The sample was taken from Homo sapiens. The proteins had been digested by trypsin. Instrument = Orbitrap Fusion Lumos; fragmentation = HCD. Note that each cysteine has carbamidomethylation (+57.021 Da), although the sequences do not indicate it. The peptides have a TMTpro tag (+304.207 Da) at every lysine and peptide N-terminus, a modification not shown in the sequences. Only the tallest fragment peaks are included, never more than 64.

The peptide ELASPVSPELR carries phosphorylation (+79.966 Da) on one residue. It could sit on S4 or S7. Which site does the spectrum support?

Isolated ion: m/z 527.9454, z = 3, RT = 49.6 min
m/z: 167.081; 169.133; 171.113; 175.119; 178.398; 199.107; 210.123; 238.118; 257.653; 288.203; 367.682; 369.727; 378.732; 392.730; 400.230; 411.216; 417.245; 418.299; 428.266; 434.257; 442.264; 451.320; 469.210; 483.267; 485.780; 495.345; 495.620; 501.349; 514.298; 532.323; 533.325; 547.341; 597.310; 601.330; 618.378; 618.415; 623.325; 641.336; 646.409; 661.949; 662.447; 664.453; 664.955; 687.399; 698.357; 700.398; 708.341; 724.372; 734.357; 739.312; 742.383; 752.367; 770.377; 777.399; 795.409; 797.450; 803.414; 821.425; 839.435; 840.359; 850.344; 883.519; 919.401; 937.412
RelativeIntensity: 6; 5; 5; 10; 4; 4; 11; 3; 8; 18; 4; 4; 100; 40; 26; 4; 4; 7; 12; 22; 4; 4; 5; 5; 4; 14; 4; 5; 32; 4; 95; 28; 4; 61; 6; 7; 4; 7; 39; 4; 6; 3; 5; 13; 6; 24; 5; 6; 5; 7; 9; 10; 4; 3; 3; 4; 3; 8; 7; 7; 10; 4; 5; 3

Fits S4, not S7: y5 at 601.330, y6 at 700.398 and y7 at 797.450. The position is S4, as in ELAS(+79.97)PVSPELR.

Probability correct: 99%
Fragment assignments: {"y1": 175.119, "y2": 288.203, "y3": 417.245, "y4": 514.298, "y4²⁺": 257.653, "y5": 601.330, "y6": 700.398, "y7": 797.450, "b1": 434.257, "b2": 547.341, "b3": 618.378, "b4-H3PO4": 687.399, "b6-H3PO4": 883.519}